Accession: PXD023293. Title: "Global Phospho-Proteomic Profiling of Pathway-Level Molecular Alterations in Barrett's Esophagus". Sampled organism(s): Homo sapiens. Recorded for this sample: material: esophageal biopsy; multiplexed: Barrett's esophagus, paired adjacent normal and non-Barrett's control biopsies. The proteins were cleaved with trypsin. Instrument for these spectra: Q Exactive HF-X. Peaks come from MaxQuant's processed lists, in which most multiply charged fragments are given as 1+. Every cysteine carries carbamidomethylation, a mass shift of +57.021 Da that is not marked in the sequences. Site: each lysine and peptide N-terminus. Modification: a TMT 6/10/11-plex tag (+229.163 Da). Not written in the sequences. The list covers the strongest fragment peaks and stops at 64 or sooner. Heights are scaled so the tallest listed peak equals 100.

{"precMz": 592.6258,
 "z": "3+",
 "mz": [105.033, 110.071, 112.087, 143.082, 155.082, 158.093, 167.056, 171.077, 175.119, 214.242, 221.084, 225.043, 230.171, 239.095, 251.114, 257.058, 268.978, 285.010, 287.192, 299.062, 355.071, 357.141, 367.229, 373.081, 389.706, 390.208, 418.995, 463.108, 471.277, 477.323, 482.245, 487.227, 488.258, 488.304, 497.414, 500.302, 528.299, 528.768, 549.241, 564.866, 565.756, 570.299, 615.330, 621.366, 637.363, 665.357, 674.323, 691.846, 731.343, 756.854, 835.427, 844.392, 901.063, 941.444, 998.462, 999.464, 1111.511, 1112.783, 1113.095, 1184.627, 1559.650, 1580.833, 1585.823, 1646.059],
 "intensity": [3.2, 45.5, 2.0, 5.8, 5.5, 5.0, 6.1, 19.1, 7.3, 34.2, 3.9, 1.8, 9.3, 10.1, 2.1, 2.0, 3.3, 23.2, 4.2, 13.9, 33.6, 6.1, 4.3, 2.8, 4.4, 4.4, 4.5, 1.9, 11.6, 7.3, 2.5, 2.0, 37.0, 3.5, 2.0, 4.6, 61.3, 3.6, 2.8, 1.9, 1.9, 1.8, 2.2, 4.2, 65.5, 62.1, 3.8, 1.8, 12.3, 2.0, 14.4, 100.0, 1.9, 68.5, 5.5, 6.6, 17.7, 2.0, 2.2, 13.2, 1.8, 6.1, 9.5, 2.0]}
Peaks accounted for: 175.119: y1, 488.258: y5, 674.323: y7, 731.343: y8, 844.392: y9, 941.444: y10, 998.462: y11, 1111.511: y12, 287.192: b1, 471.277: b3, 528.299: b4, 665.357: b5, 389.706: b6^2, 835.427: b7, 158.093: y1-NH3, 500.302: a4, 637.363: a5, 143.082: int. P[Oxidation]G-CO, 155.082: int. GP, 171.077: int. P[Oxidation]G, 251.114: int. HP[Oxidation], 357.141: int. P[Oxidation]GAD, 549.241: int. P[Oxidation]AGHP[Oxidation]G, 110.071: imm(H), 112.087: imm(R-NH3), 230.171: cleaved tag, 390.208: b6^2+i, 999.464: y11+i
Peptide: GP[Oxidation]AGHP[Oxidation]GPP[Oxidation]GADGAQGR
ID confidence: 75%
Close rivals: nothing close
Neutral mass: 1774.856 Da